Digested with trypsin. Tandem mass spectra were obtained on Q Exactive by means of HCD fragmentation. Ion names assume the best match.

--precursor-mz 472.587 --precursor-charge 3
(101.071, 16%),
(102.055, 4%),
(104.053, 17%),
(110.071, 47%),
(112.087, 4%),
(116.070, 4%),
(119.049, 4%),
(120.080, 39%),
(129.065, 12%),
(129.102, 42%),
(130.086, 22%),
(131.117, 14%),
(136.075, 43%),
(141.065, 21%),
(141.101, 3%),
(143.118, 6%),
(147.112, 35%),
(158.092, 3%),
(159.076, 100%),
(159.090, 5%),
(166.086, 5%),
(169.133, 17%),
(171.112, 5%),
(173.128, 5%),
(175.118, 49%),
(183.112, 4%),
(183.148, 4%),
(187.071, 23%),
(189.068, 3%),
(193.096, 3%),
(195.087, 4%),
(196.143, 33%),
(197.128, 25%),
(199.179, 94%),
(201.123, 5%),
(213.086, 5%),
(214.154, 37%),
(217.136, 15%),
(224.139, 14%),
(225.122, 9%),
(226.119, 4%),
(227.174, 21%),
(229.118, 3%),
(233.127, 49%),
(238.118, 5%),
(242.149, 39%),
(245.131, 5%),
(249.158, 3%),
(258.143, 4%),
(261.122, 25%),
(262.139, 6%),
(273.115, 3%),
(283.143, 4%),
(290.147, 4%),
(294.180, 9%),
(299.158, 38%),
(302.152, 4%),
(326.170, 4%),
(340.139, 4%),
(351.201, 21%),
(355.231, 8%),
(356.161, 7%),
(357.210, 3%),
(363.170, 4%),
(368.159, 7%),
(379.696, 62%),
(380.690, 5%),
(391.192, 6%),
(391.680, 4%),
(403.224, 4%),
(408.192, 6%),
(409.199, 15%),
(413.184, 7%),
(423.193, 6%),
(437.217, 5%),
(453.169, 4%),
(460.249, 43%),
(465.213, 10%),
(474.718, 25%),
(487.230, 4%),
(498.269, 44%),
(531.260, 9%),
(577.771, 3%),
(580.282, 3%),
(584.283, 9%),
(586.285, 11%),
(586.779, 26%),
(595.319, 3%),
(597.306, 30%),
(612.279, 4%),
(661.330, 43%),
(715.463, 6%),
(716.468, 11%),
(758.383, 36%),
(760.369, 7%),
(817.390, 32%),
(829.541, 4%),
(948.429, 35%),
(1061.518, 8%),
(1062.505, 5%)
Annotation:
199.18 a2
175.12 y1
110.07 imm H
460.25 y4
136.08 imm Y
299.16 y5 2+
948.43 y8
817.39 y7
597.31 y5
586.78 y10-NH3 2+
474.72 y8 2+
227.17 b2
104.05 imm M
101.07 imm Q
409.20 y7 2+
586.29 y10-H2O 2+
465.21 IMGY internal
531.26 y9 2+
1061.52 y9
355.23 b3
760.37 y6
423.19 HGLD internal
380.69 y6 2+
290.15 y2
403.22 y3
112.09 imm R-NH3
302.15 IMG internal
580.28 y5-NH3
158.09 y1-NH3
273.12 y2-NH3
ID: ILQIMGYHGLDR, 0.99
Modified residues: none
Theoretical neutral mass: 1414.7391 Da
Matched intensity: 38%
Bond coverage: 10 of 11
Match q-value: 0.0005
Precursor neutral mass: 1414.739 Da